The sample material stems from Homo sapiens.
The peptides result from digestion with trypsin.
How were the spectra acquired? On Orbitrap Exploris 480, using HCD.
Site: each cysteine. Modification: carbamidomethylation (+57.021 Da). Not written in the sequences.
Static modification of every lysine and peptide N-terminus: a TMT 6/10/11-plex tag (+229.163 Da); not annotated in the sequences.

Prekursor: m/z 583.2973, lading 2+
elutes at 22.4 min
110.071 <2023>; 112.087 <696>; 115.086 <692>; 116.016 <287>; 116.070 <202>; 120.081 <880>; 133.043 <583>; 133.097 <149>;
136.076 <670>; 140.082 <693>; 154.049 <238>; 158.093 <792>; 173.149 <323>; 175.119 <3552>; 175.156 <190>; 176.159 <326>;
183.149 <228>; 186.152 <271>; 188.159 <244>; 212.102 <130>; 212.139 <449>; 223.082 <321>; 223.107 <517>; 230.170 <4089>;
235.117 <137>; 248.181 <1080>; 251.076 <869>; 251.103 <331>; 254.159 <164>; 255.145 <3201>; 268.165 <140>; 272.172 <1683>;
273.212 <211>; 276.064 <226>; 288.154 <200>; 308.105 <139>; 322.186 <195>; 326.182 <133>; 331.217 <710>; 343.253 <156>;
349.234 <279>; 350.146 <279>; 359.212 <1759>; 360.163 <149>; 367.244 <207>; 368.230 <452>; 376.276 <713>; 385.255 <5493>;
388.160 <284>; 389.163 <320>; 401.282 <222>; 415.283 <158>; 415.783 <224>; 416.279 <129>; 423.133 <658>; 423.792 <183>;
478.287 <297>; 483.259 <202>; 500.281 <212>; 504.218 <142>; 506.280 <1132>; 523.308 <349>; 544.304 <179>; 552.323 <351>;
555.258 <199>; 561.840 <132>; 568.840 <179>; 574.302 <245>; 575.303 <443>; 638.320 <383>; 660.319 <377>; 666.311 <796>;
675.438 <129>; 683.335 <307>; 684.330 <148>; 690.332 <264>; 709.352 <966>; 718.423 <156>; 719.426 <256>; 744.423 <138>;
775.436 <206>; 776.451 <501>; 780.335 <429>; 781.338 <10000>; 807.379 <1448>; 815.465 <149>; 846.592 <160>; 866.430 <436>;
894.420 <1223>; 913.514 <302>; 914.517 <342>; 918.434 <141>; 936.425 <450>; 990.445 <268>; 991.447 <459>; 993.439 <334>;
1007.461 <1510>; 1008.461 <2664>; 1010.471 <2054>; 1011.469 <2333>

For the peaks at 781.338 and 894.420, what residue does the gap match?
Spacing 113.082 -> leucine or isoleucine (L/I), residue mass 113.084.

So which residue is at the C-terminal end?
The residue is arginine (R).

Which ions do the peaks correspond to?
{"y1": 175.12, "y2": 272.17, "y3": 385.26, "y4": 500.28, "y5": 660.32, "y6": 807.38, "b1": 359.21, "b2": 506.28, "b3": 666.31, "b4": 781.34, "b5": 894.42, "y1-NH3": 158.09, "y2-H2O": 254.16, "y2-NH3": 255.15, "y3-H2O": 367.24, "y3-NH3": 368.23, "y4-NH3": 483.26, "a1": 331.22, "a2": 478.29, "a3": 638.32, "a5": 866.43, "CD internal": 276.06, "FC internal": 308.11, "FCD internal": 423.13, "immonium R-NH3": 112.09, "immonium F": 120.08, "immonium C(cam)": 133.04, "intact tag": 230.17}

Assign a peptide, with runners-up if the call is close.
EFCDLPR, almost certain

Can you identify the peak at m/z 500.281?
m/z 500.281 is due to y4, that is, the last 4 residues (DLPR), charge 1+.